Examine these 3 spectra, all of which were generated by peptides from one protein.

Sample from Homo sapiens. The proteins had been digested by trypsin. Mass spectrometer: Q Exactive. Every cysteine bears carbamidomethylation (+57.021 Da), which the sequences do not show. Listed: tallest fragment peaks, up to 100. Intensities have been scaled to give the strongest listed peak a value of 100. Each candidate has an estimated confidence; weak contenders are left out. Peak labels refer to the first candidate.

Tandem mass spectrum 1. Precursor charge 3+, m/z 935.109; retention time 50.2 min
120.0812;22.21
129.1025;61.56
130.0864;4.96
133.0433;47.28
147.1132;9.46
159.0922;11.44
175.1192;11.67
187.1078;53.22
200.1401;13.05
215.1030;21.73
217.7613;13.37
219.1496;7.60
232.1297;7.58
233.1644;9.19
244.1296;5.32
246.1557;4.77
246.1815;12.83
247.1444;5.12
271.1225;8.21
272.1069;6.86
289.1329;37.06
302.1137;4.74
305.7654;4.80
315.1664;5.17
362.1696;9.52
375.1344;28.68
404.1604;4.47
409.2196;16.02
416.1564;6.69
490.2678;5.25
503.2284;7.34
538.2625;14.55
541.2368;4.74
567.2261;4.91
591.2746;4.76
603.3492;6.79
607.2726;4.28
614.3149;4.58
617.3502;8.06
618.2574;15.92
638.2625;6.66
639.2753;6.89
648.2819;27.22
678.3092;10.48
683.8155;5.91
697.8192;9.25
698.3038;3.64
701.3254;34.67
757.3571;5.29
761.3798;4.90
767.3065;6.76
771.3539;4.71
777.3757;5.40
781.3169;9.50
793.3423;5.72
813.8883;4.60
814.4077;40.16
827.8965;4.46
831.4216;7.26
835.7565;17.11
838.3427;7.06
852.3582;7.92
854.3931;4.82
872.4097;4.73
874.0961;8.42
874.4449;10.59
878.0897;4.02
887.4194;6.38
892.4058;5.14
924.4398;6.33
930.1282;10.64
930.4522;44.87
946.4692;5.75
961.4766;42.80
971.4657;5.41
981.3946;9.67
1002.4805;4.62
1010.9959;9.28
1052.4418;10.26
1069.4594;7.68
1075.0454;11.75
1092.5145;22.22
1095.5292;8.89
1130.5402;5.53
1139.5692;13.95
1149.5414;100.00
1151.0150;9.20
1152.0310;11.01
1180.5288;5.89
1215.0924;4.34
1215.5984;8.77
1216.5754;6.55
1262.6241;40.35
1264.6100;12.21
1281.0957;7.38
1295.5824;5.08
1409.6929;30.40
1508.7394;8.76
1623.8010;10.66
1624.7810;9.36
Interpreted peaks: 175.1192 y1, 246.1557 y2, 409.2196 y3, 538.2625 y4, 701.3254 y5, 814.4077 y6, 961.4766 y7, 1092.5145 y8, 1149.5414 y9, 1262.6241 y10, 1409.6929 y11, 1508.7394 y12, 1623.8010 y13, 1215.0924 y20^2, 215.1030 b2, 375.1344 b3, 503.2284 b4, 618.2574 b5, 781.3169 b6, 852.3582 b7, 981.3946 b8, 1052.4418 b9, 1180.5288 b10, 648.2819 b11^2, 697.8192 b12^2, 771.3539 b13^2, 827.8965 b14^2, 639.2753 b11-18^2, 187.1078 a2, 200.1401 int. AK, 219.1496 int. VF-28, 244.1296 int. KN[+0.9840], 247.1444 int. VF, 289.1329 int. CK, 315.1664 int. AKD, 362.1696 int. DVF, 404.1604 int. CKN[+0.9840], 490.2678 int. KDVF, 567.2261 int. CKN[+0.9840]Y, 120.0812 immonium F, 133.0433 immonium C(cam), 1215.5984 y20^2+i
Peptide: DVCKN[+0.9840]YAEAKDVFLGMFLYEYAR
Confidence: 99%

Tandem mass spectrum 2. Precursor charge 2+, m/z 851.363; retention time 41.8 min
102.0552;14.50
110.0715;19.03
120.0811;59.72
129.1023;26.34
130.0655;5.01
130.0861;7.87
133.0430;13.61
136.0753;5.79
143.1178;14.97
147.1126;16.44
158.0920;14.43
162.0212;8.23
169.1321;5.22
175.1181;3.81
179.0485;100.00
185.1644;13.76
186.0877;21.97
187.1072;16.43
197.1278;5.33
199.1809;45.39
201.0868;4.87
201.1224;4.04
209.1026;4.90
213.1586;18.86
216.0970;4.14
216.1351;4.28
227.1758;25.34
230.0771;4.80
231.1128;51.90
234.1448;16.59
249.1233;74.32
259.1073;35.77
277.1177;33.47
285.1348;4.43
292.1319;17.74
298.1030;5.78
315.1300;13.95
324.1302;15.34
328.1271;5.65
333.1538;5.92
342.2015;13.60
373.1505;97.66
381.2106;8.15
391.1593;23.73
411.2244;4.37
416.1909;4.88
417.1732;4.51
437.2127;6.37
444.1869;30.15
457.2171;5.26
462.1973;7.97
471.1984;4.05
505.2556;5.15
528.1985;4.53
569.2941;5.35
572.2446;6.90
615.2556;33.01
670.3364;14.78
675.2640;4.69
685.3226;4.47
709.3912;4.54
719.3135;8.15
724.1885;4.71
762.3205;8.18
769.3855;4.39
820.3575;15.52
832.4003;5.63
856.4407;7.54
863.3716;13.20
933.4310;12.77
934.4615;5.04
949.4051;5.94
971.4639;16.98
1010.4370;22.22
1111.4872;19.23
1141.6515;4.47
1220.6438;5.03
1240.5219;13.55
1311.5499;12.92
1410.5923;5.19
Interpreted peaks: 179.0485 y1, 292.1319 y2, 615.2556 y5, 762.3205 y6, 863.3716 y7, 1010.4370 y8, 1111.4872 y9, 1240.5219 y10, 1311.5499 y11, 277.1177 b2, 391.1593 b3, 462.1973 b4, 1410.5923 b12, 259.1073 b2-18, 373.1505 b3-18, 444.1869 b4-18, 675.2640 b6-17, 102.0552 a1, 249.1233 a2, 158.0920 int. NA-28, 186.0877 int. NA, 201.0868 int. AE, 209.1026 int. HA, 285.1348 int. FH, 315.1300 int. NAE, 324.1302 int. HAD, 333.1538 int. FNA, 437.2127 int. HADI, 457.2171 int. TFHA, 471.1984 int. FHAD, 110.0715 immonium H, 120.0811 immonium F, 133.0430 immonium C(cam)
Peptide: EFNAETFTFHADIC
Confidence: 99%

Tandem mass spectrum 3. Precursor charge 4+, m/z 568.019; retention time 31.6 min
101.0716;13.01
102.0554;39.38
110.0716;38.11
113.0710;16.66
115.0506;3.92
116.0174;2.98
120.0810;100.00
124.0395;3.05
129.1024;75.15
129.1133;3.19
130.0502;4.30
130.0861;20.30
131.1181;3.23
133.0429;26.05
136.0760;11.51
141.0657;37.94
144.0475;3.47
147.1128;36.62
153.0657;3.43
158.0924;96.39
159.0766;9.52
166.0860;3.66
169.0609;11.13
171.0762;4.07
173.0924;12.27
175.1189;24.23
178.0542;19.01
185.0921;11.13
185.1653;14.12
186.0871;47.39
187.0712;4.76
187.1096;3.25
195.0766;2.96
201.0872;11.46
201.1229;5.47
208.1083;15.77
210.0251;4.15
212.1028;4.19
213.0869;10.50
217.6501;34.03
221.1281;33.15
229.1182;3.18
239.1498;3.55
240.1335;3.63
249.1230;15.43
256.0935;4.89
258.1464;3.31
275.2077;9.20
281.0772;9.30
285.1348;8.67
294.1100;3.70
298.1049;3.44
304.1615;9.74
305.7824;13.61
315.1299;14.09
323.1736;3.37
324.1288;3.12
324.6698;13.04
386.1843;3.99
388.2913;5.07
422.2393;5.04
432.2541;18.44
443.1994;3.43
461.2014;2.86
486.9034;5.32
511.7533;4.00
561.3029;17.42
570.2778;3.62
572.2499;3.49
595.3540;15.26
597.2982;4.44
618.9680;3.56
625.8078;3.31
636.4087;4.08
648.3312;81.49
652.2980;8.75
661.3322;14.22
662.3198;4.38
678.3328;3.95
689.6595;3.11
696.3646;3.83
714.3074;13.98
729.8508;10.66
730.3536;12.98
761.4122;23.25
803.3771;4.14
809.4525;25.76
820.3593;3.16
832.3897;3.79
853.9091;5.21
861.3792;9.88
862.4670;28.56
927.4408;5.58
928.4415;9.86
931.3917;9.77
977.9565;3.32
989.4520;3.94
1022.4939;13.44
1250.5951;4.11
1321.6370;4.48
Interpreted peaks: 175.1189 y1, 304.1615 y2, 432.2541 y3, 561.3029 y4, 648.3312 y5, 324.6698 y5^2, 761.4122 y6, 862.4670 y7, 1022.4939 y8, 511.7533 y8^2, 1250.5951 y10, 625.8078 y10^2, 1321.6370 y11, 661.3322 y11^2, 729.8508 y12^2, 486.9034 y12^3, 803.3771 y13^2, 853.9091 y14^2, 927.4408 y15^2, 977.9565 y16^2, 186.0871 b2, 315.1299 b3, 169.0609 b2-17, 298.1049 b3-17, 931.3917 b8-17, 158.0924 a2, 159.0766 int. AD-28, 173.0924 int. AE-28, 187.0712 int. AD, 201.0872 int. AE, 201.1229 int. LS, 221.1281 int. TF-28, 229.1182 int. DI, 240.1335 int. EK-18, 249.1230 int. TF, 258.1464 int. EK, 285.1348 int. FH, 324.1288 int. HAD, 386.1843 int. TFH, 102.0554 immonium E, 110.0716 immonium H, 120.0810 immonium F, 129.1133 immonium R, 133.0429 immonium C(cam), 730.3536 y12^2+i
Peptide: NAETFTFHADICTLSEKER
Confidence: 99%

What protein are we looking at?
Albumin (ALB, P02768).

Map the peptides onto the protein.
DVCKNYAEAKDVFLGMFLYEYAR (338-360), EFNAETFTFHADIC (525-538), NAETFTFHADICTLSEKER (527-545).

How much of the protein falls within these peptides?
7% of the sequence (44 out of 609 residues).